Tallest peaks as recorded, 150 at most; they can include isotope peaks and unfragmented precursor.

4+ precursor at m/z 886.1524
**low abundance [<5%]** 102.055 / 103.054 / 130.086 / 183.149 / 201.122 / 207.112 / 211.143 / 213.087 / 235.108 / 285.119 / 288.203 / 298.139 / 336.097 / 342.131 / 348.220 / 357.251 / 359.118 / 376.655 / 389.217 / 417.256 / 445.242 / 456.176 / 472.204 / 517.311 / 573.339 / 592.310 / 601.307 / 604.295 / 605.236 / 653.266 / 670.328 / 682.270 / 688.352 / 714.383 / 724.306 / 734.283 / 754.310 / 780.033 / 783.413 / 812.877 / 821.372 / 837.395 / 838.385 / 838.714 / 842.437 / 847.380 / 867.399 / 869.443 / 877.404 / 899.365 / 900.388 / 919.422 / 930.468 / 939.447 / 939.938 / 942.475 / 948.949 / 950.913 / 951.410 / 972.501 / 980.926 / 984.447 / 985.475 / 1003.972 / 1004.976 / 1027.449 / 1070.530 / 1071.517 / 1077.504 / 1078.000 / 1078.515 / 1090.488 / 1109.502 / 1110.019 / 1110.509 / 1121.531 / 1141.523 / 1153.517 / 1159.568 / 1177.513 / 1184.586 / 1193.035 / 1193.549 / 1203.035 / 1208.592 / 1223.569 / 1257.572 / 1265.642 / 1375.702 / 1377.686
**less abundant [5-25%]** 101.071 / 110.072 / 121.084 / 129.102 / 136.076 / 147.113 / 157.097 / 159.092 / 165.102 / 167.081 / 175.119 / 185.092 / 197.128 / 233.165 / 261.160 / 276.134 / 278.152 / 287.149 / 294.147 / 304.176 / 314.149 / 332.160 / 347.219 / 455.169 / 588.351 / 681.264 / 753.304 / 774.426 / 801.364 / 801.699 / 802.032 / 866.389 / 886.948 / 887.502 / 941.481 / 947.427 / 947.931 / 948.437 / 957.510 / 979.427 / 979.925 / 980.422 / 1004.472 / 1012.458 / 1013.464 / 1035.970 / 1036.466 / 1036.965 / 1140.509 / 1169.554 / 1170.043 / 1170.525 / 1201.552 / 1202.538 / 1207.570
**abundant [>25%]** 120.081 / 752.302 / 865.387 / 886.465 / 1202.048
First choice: FRC[+47.9847]PEALFQPSFLGM[+15.9949]ESC[+57.0215]GIHETTFNSIMK (confidence 85%); or anything else (confidence 15%)
PTMs: trioxidation on C3, oxidation on M15 and carbamidomethylation on C18; Chemical formula: C154H233N39O49S4; Calculated mass: 3540.5822 Da; Precursor mass error: -0.5 ppm; Intensity explained: 60%; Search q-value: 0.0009; Order not shown by the fragments: F1-R2, P4-E5, P10-S11, S17-C18, G19-I20, T23-F25, N26-I28
Peaks accounted for: 101.071 [immonium Q]; 102.055 [immonium E]; 110.072 [immonium H]; 120.081 [immonium F]; 121.084 [immonium F M+1]; 129.102 [y1-H2O]; 130.086 [y1-NH3]; 147.113 [y1]; 157.097 [internal-PS-CO]; 167.081 [internal-PS-H2O]; 185.092 [internal-PS]; 201.122 [internal-SI]; 207.112 [internal-SF-CO]; 233.165 [internal-LF-CO]; 235.108 [internal-SF]; 261.160 [internal-LF]; 276.134 [internal-FQ]; 278.152 [y2]; 287.149 [b2-NH3]; 298.139 [internal-PEA]; 304.176 [b2]; 314.149 [internal-PSF-H2O]; 332.160 [internal-PSF]; 376.655 [b6²⁺]; 389.217 [internal-LFQ]; 445.242 [internal-PSFL]; 455.169 [b3]; 456.176 [b3 M+1]; 592.310 [y5]; 604.295 [y10²⁺]; 653.266 [a5]; 681.264 [b5]; 682.270 [b5 M+1]; 724.306 [a6]; 734.283 [b6-H2O]; 752.302 [b6]; 753.304 [b6 M+1]; 754.310 [b6 M+2]; 801.364 [y21³⁺]; 801.699 [y21³⁺ M+1]; 802.032 [y21³⁺ M+2]; 812.877 [y14²⁺]; 837.395 [a7]; 847.380 [b7-H2O]; 865.387 [b7]; 866.389 [b7 M+1]; 867.399 [b7 M+2]; 877.404 [y15²⁺]; 941.481 [y8]; 947.427 [y17-CH4SO²⁺]; 947.931 [y17-CH4SO²⁺ M+1]; 948.437 [y17-CH4SO²⁺ M+2]; 950.913 [y16²⁺]; 951.410 [y16²⁺ M+1]; 979.427 [y17²⁺]; 979.925 [y17²⁺ M+1]; 980.422 [y17²⁺ M+2]; 980.926 [y17²⁺ M+3]; 1003.972 [y18-CH4SO²⁺]; 1004.472 [y18-CH4SO²⁺ M+1]; 1004.976 [y18-CH4SO²⁺ M+2]; 1012.458 [b8]; 1013.464 [b8 M+1]; 1027.449 [y18-NH3²⁺]; 1035.970 [y18²⁺]; 1036.466 [y18²⁺ M+1]; 1036.965 [y18²⁺ M+2]; 1070.530 [y9]; 1077.504 [y19-CH4SO²⁺]; 1078.000 [y19-CH4SO²⁺ M+1]; 1109.502 [y19²⁺]; 1140.509 [b9]; 1193.035 [y21-NH3²⁺]; 1201.552 [y21²⁺]; 1202.048 [y21²⁺ M+1]; 1207.570 [y10]; 1377.686 [y12]

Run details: The biological source of the sample is Mus musculus. Conditions of this sample: genotype: wild type; material: kidney; extract: integral membrane fraction (carbonate-extracted); time: adult. Proteolysis: trypsin.